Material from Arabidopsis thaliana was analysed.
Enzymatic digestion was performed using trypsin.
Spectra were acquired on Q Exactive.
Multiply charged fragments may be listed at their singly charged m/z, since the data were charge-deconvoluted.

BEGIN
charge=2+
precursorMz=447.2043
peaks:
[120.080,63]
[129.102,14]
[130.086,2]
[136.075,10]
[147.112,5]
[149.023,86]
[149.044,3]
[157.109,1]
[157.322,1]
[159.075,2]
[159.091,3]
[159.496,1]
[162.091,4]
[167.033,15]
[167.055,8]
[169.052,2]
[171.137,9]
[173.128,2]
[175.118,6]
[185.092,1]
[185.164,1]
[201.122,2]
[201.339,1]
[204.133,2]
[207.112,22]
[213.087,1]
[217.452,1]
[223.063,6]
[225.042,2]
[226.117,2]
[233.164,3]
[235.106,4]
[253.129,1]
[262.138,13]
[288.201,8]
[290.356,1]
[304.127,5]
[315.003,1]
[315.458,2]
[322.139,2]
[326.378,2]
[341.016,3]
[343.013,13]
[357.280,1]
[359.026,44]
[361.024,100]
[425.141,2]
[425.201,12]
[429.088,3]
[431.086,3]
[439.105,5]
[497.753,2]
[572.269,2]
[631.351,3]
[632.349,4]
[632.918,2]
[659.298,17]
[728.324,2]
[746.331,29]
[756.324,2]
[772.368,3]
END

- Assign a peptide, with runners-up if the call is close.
  - FSSFYDK [very high]

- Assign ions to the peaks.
  y1 = 147.112; y2 = 262.138; y3 = 425.201; y4 = 572.269; y5 = 659.298; y6 = 746.331; b2 = 235.106; b3 = 322.139; y1-18 = 129.102; y1-17 = 130.086; y6-18 = 728.324; b3-18 = 304.127; a2 = 207.112; F immonium = 120.080; Y immonium = 136.075

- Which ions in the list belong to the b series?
  b2 and b3.

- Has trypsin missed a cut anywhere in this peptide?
  Zero.

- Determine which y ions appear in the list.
  y1, y2, y3, y4, y5 and y6.